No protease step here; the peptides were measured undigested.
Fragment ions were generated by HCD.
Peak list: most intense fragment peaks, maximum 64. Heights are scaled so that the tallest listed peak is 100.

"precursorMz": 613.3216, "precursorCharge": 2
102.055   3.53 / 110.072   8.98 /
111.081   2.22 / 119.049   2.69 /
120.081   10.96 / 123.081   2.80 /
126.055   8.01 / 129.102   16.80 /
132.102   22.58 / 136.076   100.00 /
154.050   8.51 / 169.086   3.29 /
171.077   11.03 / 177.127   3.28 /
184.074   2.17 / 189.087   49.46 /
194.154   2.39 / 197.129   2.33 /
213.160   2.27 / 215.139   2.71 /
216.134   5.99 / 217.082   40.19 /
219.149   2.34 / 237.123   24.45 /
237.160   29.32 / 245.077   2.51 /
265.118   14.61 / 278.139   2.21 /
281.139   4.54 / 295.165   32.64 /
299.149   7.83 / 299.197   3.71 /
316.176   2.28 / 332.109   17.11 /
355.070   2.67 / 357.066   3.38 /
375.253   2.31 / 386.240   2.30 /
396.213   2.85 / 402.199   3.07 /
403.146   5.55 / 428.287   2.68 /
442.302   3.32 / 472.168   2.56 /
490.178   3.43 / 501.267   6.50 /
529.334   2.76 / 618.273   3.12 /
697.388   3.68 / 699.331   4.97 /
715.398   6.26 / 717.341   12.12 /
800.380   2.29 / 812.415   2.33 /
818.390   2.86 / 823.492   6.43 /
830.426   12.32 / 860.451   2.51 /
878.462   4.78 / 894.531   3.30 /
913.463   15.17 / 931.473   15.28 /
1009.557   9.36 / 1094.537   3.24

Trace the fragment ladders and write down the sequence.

In neutral form, the 2+ precursor at m/z 613.3216 has a mass of 1224.629 Da.

Beginning at water plus a proton (19.018), read the y ions from the C-terminus:
y1 132.102: +113.084 = L/I
y2 295.165: +163.063 = Y
y3 396.213: +101.048 = T
y 823.492: +427.279 = an unread stretch
y 894.531: +71.039 = A
y 1009.557: +115.026 = D
Interval from the last y ion to the full peptide (MH+): 216.08 = a gap consistent with C + L/I, or D + T, or E + S

In the b series, reading runs from the N-terminus and begins at a proton (1.007):
b2 217.082: +216.075 = a gap consistent with C + L/I, or D + T, or E + S
b3 332.109: +115.027 = D
b4 403.146: +71.037 = A
b5 490.178: +87.032 = S
b6 618.273: +128.095 = K
b7 717.341: +99.068 = V
b8 830.426: +113.085 = L/I
b9 931.473: +101.047 = T
b10 1094.537: +163.064 = Y
Delta (MH+ - H2O - last b): 113.09 = L/I

Result: {216.075}DASKVLTYL, incomplete where a mass is shown. Any L could be I.

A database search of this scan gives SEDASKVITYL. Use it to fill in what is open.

- SE: calculated 216.075, observed 216.075
Peptide mass: 1224.624 Da (calculated).

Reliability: near certain
Ions assigned:
102.055 → imm(E)
132.102 → y1
136.076 → imm(Y)
189.087 → a2
197.129 → internal IT-H2O
213.160 → internal VI
215.139 → internal IT
216.134 → internal SK
217.082 → b2
237.123 → internal TY-CO
245.077 → internal ED
265.118 → internal TY
295.165 → y2
332.109 → b3
386.240 → internal ASKV
396.213 → y3
402.199 → internal DASK
403.146 → b4
428.287 → internal SKVI
442.302 → internal KVIT
472.168 → b5-H2O
490.178 → b5
618.273 → b6
699.331 → b7-H2O
717.341 → b7
812.415 → b8-H2O
823.492 → y7
830.426 → b8
894.531 → y8
913.463 → b9-H2O
931.473 → b9
1009.557 → y9
1094.537 → b10